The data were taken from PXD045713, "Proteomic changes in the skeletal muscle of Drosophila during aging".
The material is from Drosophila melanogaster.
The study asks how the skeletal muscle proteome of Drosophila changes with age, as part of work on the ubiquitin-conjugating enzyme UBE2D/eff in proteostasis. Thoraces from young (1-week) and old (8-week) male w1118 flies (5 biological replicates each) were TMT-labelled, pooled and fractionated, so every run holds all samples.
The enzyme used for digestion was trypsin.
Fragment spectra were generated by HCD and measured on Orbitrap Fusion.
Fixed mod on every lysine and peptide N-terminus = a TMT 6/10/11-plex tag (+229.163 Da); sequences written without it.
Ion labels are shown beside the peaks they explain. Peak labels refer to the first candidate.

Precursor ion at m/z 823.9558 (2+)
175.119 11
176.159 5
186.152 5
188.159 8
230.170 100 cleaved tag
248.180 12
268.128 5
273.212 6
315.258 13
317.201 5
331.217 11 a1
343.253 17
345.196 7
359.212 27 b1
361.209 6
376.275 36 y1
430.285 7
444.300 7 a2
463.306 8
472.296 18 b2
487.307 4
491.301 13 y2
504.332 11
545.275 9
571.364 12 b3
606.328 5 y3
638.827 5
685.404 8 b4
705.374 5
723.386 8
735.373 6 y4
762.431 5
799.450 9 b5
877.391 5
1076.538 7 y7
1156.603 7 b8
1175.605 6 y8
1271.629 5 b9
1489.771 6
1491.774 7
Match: EIVNNLEDDK
Reliability: confident, 99%
Could also be: none close
Mods: only the fixed ones
Elemental formula: C65[13C]8H121N15[15N]2O25
Intensity explained: 61%
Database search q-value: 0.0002
Source protein: Stretchin-Mlck, isoform U (Strn-Mlck, A0A0B4KG35)
Residues: 3288-3297
Protein's organism: Drosophila melanogaster